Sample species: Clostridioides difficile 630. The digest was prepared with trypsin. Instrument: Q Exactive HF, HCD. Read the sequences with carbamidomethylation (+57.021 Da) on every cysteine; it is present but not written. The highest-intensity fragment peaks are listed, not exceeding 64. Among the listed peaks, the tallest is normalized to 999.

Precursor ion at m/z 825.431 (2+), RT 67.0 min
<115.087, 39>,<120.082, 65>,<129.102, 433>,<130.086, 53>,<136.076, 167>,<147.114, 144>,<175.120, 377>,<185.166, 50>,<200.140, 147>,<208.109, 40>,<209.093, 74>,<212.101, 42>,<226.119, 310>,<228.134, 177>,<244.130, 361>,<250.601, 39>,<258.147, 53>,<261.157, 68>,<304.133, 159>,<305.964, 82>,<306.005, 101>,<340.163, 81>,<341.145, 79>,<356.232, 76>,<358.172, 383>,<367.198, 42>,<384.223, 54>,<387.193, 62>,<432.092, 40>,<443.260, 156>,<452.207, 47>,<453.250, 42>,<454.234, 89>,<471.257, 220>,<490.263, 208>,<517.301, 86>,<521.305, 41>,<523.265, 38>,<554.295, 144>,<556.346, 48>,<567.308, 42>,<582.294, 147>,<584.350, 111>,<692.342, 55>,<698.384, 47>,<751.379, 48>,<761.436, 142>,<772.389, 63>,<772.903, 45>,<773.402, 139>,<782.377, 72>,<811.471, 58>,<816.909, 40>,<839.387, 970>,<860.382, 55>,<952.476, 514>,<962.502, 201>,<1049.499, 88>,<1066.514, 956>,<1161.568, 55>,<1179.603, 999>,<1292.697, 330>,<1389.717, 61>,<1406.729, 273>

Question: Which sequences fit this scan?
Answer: DKNILNLGYESIDR (confident)

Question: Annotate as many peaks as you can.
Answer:
m/z 136.076: Y immonium
m/z 175.120: y1
m/z 200.140: internal NI-CO
m/z 226.119: b2-H2O
m/z 228.134: internal NI
m/z 244.130: b2
m/z 340.163: b3-H2O
m/z 341.145: b3-NH3
m/z 356.232: internal KNI
m/z 358.172: b3
m/z 443.260: a4
m/z 453.250: b4-H2O
m/z 454.234: b4-NH3
m/z 471.257: b4
m/z 490.263: y4
m/z 556.346: a5
m/z 567.308: b5-NH3
m/z 584.350: b5
m/z 698.384: b6
m/z 782.377: y6
m/z 811.471: b7
m/z 816.909: precursor-NH3²⁺
m/z 839.387: y7
m/z 952.476: y8
m/z 1049.499: y9-NH3
m/z 1066.514: y9
m/z 1179.603: y10
m/z 1292.697: y11
m/z 1389.717: y12-NH3
m/z 1406.729: y12